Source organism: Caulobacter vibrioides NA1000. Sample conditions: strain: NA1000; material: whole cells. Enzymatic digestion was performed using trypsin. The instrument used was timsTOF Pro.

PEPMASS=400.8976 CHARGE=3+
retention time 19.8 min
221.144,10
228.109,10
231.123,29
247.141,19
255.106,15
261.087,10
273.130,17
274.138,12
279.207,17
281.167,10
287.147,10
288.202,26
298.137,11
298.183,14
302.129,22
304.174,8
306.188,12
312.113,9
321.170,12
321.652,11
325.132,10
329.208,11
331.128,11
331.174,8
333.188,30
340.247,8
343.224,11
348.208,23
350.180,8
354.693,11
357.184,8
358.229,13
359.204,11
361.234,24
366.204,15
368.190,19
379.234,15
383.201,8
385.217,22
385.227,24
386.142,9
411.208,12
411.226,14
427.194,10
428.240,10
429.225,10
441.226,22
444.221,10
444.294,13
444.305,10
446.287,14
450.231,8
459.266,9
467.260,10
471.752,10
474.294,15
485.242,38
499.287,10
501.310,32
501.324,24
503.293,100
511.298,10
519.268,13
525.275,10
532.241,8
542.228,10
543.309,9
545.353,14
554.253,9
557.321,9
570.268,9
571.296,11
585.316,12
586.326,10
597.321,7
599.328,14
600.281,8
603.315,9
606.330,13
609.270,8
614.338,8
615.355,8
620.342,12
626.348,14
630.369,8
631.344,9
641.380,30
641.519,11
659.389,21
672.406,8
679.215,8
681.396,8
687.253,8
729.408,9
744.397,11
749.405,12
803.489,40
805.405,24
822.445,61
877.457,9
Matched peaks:
288.202  y2 +LR
503.293  y4 +TN
659.389  y6 +GV
822.445  y7 +Y
599.328  b5
385.217  y3-NH3
361.234  b3-H2O
429.225  int. KHY
First choice: LKHYGVTNLR
Confidence: fairly high
Close rivals: n/a
Mods: none | Molecular formula: C54H89N17O14 | Mass error: -5.4 ppm | Bond coverage: 5 of 9 | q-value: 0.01